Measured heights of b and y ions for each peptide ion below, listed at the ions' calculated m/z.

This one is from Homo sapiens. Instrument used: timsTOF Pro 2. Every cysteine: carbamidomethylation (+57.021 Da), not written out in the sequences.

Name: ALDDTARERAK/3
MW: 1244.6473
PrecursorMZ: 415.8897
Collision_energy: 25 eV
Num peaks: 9
330.201 30 y5++
365.720 23 y6++
374.251 15 y3
416.243 46 y7++
436.709 10 b8++
473.757 36 y8++
503.294 9 y4
531.270 100 y9++
587.812 44 y10++

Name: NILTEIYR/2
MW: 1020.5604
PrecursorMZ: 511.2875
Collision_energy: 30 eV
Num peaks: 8
228.134 26 b2
341.218 38 b3
451.266 44 y3
580.309 40 y4
681.357 61 y5
794.441 100 y6
847.456 19 b7
907.525 7 y7

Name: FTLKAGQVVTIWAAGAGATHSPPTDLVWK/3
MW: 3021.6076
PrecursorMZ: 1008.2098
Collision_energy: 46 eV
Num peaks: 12
333.192 39 y2
545.345 37 y4
590.311 19 y10++
672.887 19 b12++
746.420 39 b7
768.894 100 y15++
845.488 58 b8
1042.557 17 y9
1139.105 37 y22++
1231.645 63 y24++
1331.211 68 y26++
1408.722 17 y13

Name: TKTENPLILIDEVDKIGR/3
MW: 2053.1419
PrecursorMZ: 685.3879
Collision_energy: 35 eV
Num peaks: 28
230.150 66 b2
237.163 100 y4++
294.677 52 y5++
331.198 12 b3
449.256 62 b8++
460.240 41 b4
466.246 59 y8++
473.319 41 y4
505.798 10 b9++
522.788 24 y9++
574.283 57 b5
579.330 24 y10++
588.346 27 y5
635.872 50 y11++
671.336 30 b6
687.415 10 y6
740.940 41 y13++
784.420 29 b7
816.457 24 y7
855.470 10 b15++
897.504 55 b8
913.007 26 y16++
931.484 10 y8
1010.588 24 b9
1044.568 23 y9
1157.652 12 y10
1238.699 11 b11
1270.737 43 y11

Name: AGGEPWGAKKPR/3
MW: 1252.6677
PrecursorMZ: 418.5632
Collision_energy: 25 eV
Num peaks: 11
328.714 89 y6++
400.267 62 y3
421.753 95 y7++
470.280 58 y8++
528.362 23 y4
540.285 25 b11++
563.312 100 y10++
599.399 36 y5
656.420 59 y6
842.500 11 y7
939.552 10 y8

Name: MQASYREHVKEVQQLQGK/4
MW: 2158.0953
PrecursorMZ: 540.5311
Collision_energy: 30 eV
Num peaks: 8
260.106 42 b2
332.193 100 y3
445.277 38 y4
573.336 27 y5
701.394 45 y6
800.462 75 y7
929.505 67 y8
950.505 38 y16++

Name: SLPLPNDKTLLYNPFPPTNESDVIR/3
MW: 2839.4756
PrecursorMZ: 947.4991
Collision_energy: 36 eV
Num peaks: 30
298.176 29 b3
387.271 7 y3
411.260 44 b4
467.235 31 y8++
515.762 35 y9++
540.308 7 b10++
564.288 100 y10++
589.330 27 y5
596.850 23 b11++
622.356 14 b6
678.382 7 b12++
686.349 50 y12++
735.404 61 b13++
743.370 22 y13++
783.930 35 b14++
857.464 37 b15++
881.444 53 y15++
933.464 27 y8
1005.041 27 b18++
1030.516 7 y9
1079.609 31 b10
1127.569 54 y10
1192.694 8 b11
1215.619 30 y21++
1227.613 7 b22++
1320.687 7 y23++
1333.689 14 b24++
1355.757 20 b12
1371.690 24 y12
1469.800 7 b13

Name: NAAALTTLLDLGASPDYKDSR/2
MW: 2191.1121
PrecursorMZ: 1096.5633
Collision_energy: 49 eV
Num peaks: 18
262.151 56 y2
328.162 100 b4
377.178 46 y3
441.246 83 b5
542.293 44 b6
668.336 67 y5
756.425 23 b8
869.509 19 b9
880.416 69 y7
967.448 21 y8
984.536 87 b10
1038.485 83 y9
1095.506 23 y10
1097.620 21 b11
1154.642 21 b12
1208.591 19 y11
1323.618 46 y12
1436.702 77 y13

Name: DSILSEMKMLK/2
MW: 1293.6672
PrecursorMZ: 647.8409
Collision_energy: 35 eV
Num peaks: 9
260.197 51 y2
316.150 100 b3
391.237 31 y3
519.332 56 y4
645.309 64 b6
650.373 60 y5
866.447 17 y7
979.531 47 y8
1035.485 46 b9

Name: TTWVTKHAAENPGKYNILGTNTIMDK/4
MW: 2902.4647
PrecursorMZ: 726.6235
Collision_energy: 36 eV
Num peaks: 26
361.181 78 y6++
393.180 100 y3
440.216 34 y8++
488.250 71 b4
498.767 34 b9++
506.264 33 y4
563.288 13 b10++
607.312 53 y5
620.309 61 b11++
668.836 86 b12++
691.853 29 y12++
721.355 91 y6
761.394 51 b14++
784.411 32 y14++
822.403 46 y7
832.937 36 y15++
879.424 45 y8
889.959 58 y16++
899.947 96 b16++
956.489 72 b17++
992.508 30 y9
1041.542 82 b19++
1094.047 61 y20++
1105.592 50 y10
1256.153 34 b23++
1382.698 38 y12